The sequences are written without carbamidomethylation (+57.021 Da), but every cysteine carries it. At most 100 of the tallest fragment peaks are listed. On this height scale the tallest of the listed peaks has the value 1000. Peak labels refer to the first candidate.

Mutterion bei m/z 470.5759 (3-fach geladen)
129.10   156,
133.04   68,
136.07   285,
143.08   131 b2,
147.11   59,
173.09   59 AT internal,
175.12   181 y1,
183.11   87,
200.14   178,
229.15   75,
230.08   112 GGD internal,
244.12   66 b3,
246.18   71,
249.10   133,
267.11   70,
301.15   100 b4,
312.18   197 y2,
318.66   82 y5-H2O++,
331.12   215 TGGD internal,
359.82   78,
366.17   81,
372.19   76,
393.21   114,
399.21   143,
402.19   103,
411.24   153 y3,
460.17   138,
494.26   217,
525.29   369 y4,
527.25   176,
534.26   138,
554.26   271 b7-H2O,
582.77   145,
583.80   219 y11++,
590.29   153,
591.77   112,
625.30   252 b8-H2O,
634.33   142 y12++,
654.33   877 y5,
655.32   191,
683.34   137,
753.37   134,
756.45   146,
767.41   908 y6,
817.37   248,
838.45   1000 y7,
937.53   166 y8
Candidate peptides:
* AATGGDVALENVHR, probability 0.99
Modifications: none | Monoisotopic mass: 1408.7059 Da | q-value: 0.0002 | Species: Drosophila melanogaster | Order not shown by the fragments: G5-D6

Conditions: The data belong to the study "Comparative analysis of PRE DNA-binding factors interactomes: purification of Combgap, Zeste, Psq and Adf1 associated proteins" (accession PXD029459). The sample originates from Drosophila melanogaster. Conditions of this sample: strain: S2 cells; material: nuclear extract; extract: immunoprecipitation eluate. Enzymatic digestion was performed using trypsin. Mass spectrometer used: Orbitrap Fusion Lumos.